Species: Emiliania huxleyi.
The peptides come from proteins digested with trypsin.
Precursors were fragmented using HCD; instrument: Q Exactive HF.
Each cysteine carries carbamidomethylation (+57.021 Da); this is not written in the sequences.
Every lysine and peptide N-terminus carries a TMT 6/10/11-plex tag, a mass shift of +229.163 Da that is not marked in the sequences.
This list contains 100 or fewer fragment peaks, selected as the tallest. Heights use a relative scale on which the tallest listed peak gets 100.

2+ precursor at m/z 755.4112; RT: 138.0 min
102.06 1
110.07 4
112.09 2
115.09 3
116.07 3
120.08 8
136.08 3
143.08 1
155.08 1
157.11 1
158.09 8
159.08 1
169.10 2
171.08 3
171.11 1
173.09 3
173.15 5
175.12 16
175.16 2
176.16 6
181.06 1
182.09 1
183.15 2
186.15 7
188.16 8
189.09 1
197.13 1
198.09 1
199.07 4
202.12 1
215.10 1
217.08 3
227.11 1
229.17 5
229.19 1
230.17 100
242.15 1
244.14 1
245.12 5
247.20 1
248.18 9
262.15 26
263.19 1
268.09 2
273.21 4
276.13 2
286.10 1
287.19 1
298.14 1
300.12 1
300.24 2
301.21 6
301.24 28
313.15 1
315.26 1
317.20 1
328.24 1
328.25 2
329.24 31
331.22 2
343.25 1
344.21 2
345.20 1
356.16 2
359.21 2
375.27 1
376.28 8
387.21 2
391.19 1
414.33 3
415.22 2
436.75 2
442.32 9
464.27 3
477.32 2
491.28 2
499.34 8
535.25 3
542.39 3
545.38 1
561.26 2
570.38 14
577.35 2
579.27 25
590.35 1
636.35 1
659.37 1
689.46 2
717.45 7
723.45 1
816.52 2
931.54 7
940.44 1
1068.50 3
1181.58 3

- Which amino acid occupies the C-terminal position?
  That is arginine (R).

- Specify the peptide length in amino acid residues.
  Length: 12 residues.

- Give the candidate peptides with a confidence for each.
  VIGAFVDTSESR - firm, 99%

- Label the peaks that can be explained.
  175.12 y1
262.15 y2
391.19 y3
579.27 y5
940.44 y8
1068.50 y10
1181.58 y11
329.24 b1
442.32 b2
499.34 b3
570.38 b4
717.45 b5
816.52 b6
931.54 b7
157.11 y1-H2O
158.09 y1-NH3
244.14 y2-H2O
245.12 y2-NH3
561.26 y5-H2O
301.24 a1
414.33 a2
542.39 a4
689.46 a5
171.08 internal TS-H2O
171.11 internal IG
189.09 internal TS
199.07 internal DT-H2O
215.10 internal VD
217.08 internal DT
242.15 internal IGA
276.13 internal GAF
102.06 immonium E
112.09 immonium R-NH3
120.08 immonium F
230.17 tag ion

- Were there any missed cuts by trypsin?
  There are none.

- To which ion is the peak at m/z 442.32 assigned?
  The peak at m/z 442.32 is the ion b2, which here means the first 2 residues (VI), charge 1+.

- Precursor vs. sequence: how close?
  Since the calculated m/z is 755.4092, the error works out to +2.7 ppm.